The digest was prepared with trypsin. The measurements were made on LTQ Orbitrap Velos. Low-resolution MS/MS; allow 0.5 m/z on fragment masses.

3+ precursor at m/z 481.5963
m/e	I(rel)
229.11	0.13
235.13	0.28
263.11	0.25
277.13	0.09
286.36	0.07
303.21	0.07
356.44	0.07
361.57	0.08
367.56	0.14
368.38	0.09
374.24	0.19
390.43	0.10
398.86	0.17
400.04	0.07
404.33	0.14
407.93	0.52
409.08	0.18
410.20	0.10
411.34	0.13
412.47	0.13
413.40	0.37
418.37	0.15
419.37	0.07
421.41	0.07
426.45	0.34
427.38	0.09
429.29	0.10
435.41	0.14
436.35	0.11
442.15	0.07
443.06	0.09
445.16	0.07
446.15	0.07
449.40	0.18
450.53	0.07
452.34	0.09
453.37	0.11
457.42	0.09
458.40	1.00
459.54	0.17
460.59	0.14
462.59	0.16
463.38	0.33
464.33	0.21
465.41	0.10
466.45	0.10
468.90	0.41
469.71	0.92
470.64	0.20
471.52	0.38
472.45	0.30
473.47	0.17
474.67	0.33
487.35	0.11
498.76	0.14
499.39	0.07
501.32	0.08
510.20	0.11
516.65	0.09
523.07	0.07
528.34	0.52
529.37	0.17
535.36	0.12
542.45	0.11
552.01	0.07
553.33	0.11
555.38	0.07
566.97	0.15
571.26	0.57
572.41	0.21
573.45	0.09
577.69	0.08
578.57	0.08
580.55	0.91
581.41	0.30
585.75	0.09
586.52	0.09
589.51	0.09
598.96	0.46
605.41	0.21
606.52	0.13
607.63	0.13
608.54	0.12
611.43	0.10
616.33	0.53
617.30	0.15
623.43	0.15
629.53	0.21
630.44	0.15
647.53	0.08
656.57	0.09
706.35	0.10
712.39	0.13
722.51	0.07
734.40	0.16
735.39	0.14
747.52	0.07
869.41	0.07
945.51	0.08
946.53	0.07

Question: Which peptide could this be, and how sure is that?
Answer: IDSLVTPTELAQR (high, 99%)

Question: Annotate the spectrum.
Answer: 303.21 y2; 374.24 y3; 487.35 y4; 616.33 y5; 407.93 y7 2+; 458.40 y8 2+; 229.11 b2; 429.29 b4; 528.34 b5; 535.36 b10 2+; 571.26 b11 2+; 555.38 y10-H2O 2+; 529.37 b5 isotope; 617.30 y5 isotope

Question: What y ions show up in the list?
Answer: y2, y3, y4, y5, y7 and y8.